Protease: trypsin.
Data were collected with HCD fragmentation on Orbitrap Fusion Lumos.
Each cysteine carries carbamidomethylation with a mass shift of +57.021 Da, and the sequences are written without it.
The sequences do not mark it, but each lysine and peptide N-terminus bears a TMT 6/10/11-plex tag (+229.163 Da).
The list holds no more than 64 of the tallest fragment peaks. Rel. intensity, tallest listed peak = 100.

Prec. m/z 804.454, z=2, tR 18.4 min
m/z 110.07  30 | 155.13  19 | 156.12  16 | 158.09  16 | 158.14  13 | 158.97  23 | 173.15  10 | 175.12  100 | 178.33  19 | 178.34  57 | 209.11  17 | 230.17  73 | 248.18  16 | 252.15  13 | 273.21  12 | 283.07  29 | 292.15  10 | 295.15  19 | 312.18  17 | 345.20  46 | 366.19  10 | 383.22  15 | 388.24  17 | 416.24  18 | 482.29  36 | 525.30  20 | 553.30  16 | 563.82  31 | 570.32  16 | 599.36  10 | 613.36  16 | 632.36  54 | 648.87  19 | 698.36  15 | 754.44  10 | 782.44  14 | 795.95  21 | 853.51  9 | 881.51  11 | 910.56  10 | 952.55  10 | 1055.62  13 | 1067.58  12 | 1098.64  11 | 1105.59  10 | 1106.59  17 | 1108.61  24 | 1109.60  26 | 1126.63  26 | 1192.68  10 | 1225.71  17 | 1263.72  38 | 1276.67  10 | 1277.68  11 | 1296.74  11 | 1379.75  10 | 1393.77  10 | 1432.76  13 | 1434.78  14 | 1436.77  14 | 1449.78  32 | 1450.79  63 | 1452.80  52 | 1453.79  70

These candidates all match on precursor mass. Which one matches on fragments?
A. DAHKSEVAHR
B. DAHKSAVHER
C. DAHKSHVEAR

A fits best.

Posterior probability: 99%
Assignments:
110.07 → Imm-H
158.09 → y1-NH3
175.12 → y1
209.11 → internal AH
230.17 → intact tag
295.15 → y2-NH3
312.18 → y2
345.20 → b1
366.19 → y3-NH3
383.22 → y3
388.24 → a2
416.24 → b2
482.29 → y4
525.30 → a3
553.30 → b3
563.82 → b6++
613.36 → b7++
632.36 → y9++
648.87 → b8++
698.36 → y6
795.95 → precursor-NH3++
910.56 → b4
1055.62 → y7
1098.64 → a6
1109.60 → b6-NH3
1126.63 → b6
1192.68 → y8
1225.71 → b7
1263.72 → y9
1296.74 → b8